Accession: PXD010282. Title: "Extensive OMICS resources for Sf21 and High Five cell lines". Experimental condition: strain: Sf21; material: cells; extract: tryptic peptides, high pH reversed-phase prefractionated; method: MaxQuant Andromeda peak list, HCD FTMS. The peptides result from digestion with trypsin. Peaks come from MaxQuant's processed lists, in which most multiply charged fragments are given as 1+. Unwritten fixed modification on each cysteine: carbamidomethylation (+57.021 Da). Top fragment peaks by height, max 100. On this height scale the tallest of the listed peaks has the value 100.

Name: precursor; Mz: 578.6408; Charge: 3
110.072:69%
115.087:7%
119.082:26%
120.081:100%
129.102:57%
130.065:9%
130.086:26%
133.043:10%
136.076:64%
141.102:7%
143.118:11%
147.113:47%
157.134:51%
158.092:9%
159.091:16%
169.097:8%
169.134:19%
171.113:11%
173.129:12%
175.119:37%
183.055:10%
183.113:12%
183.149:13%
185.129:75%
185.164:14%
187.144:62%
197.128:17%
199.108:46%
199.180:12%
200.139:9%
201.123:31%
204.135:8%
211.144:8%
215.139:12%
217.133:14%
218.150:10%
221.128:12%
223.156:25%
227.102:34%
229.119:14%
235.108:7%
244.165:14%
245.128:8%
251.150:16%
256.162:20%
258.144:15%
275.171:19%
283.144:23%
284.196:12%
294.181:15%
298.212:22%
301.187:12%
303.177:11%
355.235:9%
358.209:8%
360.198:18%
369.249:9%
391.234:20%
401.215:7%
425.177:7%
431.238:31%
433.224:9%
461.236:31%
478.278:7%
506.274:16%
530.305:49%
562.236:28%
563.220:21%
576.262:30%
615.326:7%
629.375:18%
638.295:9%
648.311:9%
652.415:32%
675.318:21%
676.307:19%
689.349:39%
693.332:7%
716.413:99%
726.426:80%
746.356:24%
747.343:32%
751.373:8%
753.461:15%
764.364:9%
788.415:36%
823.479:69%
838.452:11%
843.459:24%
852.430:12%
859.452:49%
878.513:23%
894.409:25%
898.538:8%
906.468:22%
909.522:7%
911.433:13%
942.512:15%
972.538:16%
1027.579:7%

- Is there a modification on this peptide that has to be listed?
  No.

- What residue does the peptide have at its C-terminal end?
  Arginine, written R.

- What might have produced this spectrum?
  QGGAEHLAFPPVVAGGAR (very high, 99%)

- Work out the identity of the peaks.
  110.072	H immonium
120.081	F immonium
158.092	a_2
175.119	y_1
294.181	int. PPV
303.177	y_3
360.198	y_4
425.177	b_5-H2O
431.238	y_5
530.305	y_6
562.236	b_6-H2O
563.220	b_6-NH3
629.375	y_7
675.318	b_7-H2O
676.307	b_7-NH3
693.332	b_7
726.426	y_8
746.356	b_8-H2O
747.343	b_8-NH3
764.364	b_8
823.479	y_9
894.409	b_9-NH3
911.433	b_9

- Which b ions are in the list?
  b7, b8 and b9.

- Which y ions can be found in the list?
  y1, y3, y4, y5, y6, y7, y8 and y9.